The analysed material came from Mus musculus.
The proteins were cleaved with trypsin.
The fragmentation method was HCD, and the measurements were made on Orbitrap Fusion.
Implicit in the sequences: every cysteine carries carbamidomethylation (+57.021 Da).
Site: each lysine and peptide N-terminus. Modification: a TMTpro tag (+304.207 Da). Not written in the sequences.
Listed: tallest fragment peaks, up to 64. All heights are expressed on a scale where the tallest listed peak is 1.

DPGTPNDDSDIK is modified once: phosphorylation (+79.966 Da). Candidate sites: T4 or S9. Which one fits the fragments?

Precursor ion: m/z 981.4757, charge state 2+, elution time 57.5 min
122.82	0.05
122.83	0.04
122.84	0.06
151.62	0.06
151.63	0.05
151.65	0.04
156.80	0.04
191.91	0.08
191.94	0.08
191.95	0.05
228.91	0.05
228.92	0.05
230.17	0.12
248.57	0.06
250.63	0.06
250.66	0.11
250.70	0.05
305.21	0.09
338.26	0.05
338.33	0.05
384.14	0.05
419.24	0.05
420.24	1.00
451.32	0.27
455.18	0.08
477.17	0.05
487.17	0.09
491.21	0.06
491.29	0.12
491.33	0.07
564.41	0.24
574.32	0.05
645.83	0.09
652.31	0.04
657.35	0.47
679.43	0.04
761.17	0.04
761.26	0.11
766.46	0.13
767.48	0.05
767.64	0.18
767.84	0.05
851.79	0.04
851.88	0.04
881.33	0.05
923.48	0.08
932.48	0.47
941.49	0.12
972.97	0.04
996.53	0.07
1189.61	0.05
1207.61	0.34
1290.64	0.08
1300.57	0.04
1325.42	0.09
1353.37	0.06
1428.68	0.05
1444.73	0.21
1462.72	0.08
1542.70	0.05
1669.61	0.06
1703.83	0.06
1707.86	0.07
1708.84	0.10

The peptide is DPGT[Phospho]PNDDSDIK, with the modification on T4. There is a fit between y4 at 766.46 and y8 at 1207.61 and T4, and none between y4 at 766.46 and y8 at 1207.61 and S9.

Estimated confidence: almost certain, 99%
Explained peaks: cleaved tag at 305.21, b1 at 420.24, y1 at 451.32, y2 at 564.41, b3 at 574.32, y9-98(2+) at 645.83, b4-98 at 657.35, y3 at 679.43, y4 at 766.46, parent-98(2+) at 932.48, y8-18 at 1189.61, y8 at 1207.61, y9-98 at 1290.64, b10-98 at 1300.57, y11-98 at 1444.73, y11 at 1542.70